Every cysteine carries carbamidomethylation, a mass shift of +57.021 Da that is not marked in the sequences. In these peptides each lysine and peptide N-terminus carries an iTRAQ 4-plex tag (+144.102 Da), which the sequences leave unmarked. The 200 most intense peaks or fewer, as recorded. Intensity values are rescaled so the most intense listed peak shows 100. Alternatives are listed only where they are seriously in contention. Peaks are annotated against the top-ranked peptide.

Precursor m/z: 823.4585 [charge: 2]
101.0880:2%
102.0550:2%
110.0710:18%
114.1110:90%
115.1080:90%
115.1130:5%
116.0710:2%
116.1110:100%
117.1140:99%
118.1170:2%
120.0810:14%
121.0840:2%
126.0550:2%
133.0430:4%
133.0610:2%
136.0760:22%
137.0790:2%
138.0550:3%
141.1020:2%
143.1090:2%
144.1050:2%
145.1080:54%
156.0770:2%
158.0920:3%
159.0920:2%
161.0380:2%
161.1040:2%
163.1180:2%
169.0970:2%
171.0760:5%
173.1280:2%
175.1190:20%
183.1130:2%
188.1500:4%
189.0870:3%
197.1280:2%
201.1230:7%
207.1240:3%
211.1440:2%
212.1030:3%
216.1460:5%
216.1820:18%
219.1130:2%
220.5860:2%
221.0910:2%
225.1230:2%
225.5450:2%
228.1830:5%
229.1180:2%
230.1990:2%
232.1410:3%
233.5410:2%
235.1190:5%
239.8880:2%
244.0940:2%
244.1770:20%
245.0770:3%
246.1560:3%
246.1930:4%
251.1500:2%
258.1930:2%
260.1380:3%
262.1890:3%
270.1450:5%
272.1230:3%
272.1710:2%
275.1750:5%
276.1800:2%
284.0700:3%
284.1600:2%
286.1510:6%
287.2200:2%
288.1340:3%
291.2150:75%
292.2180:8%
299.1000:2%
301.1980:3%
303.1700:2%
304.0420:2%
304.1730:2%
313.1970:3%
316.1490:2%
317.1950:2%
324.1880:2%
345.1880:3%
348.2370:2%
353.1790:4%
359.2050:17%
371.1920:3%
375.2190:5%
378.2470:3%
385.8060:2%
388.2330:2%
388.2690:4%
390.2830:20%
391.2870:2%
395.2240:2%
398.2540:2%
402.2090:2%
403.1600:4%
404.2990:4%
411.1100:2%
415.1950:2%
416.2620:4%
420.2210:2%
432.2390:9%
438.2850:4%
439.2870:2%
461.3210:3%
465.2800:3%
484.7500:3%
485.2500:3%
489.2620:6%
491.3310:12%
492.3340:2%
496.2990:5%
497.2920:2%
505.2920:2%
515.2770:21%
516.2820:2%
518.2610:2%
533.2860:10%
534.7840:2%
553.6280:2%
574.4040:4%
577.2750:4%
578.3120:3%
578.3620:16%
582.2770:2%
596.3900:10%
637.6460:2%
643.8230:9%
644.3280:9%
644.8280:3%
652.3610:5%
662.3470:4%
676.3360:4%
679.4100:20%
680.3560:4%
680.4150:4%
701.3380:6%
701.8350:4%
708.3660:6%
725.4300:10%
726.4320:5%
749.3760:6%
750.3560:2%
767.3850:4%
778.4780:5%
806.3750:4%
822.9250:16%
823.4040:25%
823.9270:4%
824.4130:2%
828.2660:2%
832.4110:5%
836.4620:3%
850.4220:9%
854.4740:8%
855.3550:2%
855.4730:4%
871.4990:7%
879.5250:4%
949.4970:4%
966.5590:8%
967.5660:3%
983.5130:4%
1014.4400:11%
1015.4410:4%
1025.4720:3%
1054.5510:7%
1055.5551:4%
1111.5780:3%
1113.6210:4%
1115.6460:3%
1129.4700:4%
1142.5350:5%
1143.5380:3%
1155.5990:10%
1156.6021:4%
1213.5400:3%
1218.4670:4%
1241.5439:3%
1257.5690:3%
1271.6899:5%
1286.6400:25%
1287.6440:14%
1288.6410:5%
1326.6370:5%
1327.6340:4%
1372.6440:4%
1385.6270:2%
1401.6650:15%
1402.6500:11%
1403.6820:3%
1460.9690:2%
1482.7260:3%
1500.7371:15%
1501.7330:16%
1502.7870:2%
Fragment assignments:
291.2150 y_1 +K
390.2830 y_2 +V
491.3310 y_3 +T
578.3620 y_4 +S
679.4100 y_5 +T
778.4780 y_6 +V
879.5250 y_7 +T
966.5590 y_8 +S
1113.6210 y_9 +F
1271.6899 y_11 +GT
244.1770 b_1 +V
375.2190 b_2 +M
432.2390 b_3 +G
533.2860 b_4 +T
680.3560 b_5 +F
767.3850 b_6 +S
515.2770 b_4-H2O
662.3470 b_5-H2O
749.3760 b_6-H2O
850.4220 b_7-H2O
949.4970 b_8-H2O
216.1820 a_1
505.2920 a_4
652.3610 a_5
120.0810 immonium F
145.1080 intact tag
114.1110 reporter ion
115.1080 reporter ion
115.1130 reporter ion
116.1110 reporter ion
117.1140 reporter ion
118.1170 reporter ion 13C
121.0840 immonium F 13C
292.2180 y_1 13C
391.2870 y_2 13C
492.3340 y_3 13C
516.2820 b_4-H2O 13C
680.4150 y_5 13C
967.5660 y_8 13C
Sequences that fit:
1. VMGTFSTVTSTVK - 99%
Formula: C67[13C]6H124N16[15N]2O22S; Calculated monoisotopic mass: 1644.9000 Da; Precursor error: +1.5 ppm; Intensity explained: 52%; Species: Mus musculus; Measured neutral mass: 1644.902 Da; Order taken from the database: none

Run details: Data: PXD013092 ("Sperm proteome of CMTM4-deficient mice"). Biological source: Mus musculus. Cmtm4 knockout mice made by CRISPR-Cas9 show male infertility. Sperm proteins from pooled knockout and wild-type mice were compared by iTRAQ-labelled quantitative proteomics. Sample details: material: sperm; itraq mix: Cmtm4 knockout and wild type. Protein digestion was performed with trypsin. Spectrometer: Q Exactive.